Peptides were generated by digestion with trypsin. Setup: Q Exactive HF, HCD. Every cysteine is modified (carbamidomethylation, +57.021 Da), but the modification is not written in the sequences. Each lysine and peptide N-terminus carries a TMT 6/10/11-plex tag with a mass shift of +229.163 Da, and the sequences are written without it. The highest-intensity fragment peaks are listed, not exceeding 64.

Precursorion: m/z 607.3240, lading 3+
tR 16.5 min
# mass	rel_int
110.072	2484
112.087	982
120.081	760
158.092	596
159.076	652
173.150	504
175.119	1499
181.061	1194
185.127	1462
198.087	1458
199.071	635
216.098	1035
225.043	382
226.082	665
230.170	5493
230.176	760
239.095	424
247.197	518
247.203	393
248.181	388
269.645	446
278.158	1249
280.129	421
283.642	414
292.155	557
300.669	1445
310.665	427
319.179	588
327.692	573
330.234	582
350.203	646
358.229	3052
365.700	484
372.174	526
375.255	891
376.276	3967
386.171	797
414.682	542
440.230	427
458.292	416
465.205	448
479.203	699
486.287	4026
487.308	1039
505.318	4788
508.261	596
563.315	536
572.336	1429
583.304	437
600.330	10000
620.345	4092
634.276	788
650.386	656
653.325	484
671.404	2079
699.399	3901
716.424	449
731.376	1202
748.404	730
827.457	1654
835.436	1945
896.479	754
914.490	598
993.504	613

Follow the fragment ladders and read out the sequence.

Precursor: m/z 607.3240; charge: 3+; neutral mass: 1818.950 Da.

Take water plus a proton (19.018) as the start and read the y series from the C-terminus:
y1 376.276: +357.258 = K(+229.16)
y2 505.318: +129.042 = E
y3 620.345: +115.027 = D
y4 748.404: +128.059 = Q
y5 835.436: +87.032 = S
y7 993.504: +158.068 = possibly A + S, or G + T
Intact peptide (MH+) less the final y ion: 826.45 = a stretch that the mass alone does not identify

b series (read from the N-terminus; start 1.007, a proton):
b1 358.229: +357.222 = Q with the terminal +229.16
b2 486.287: +128.058 = Q
b3 600.330: +114.043 = N
b4 699.399: +99.069 = V
b5 827.457: +128.058 = Q
b6 914.490: +87.033 = S

Given the precursor mass, the b ion at 914.490 and the y ion at 835.436 break bonds that are 71.04 apart: A

The peptide that matches is QQNVQSASQDEK, with a calculated mass of 1818.948 Da.

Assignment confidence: 99%
Ion assignments:
600.330  b(3)
230.170  whole tag
505.318  y(2)
620.345  y(3)
486.287  b(2)
376.276  y(1)
699.399  b(4)
358.229  b(1)
671.404  a(4)
835.436  y(5)
827.457  b(5)
198.087  internal QS-H2O
572.336  a(3)
731.376  y(4)-NH3
487.308  y(2)-H2O
216.098  internal QS
896.479  b(6)-H2O
748.404  y(4)
159.076  internal SA
993.504  y(7)
914.490  b(6)
330.234  a(1)
365.700  y(4)-H2O²⁺
583.304  b(3)-NH3
458.292  a(2)